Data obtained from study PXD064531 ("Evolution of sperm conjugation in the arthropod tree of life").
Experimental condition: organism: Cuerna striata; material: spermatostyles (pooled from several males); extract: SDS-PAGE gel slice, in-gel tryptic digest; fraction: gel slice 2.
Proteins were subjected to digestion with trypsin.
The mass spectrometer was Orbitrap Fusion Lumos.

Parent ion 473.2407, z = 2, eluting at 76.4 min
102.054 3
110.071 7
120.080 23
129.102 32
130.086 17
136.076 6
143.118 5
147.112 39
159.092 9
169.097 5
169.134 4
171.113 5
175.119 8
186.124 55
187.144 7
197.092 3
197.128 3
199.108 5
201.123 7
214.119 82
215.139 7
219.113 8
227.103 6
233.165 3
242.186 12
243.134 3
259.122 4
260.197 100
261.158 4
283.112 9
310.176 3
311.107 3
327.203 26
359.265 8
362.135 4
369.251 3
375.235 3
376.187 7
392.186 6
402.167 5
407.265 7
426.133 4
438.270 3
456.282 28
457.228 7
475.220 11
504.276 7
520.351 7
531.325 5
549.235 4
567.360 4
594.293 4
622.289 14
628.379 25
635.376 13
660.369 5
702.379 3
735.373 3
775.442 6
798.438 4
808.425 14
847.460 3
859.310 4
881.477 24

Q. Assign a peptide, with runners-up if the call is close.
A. M[+15.9949]YDLFLK, firm

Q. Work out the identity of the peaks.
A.
m/z 260.20: y2
m/z 147.11: y1
m/z 129.10: y1-H2O
m/z 120.08: imm. F
m/z 130.09: y1-NH3
m/z 622.29: b5-CH4SO
m/z 635.38: y5
m/z 242.19: y2-H2O
m/z 475.22: b4-CH4SO
m/z 283.11: a2
m/z 376.19: internal DLF
m/z 407.27: y3
m/z 520.35: y4
m/z 136.08: imm. Y
m/z 362.14: b3-CH4SO
m/z 798.44: y6
m/z 426.13: b3
m/z 735.37: b6-CH4SO
m/z 311.11: b2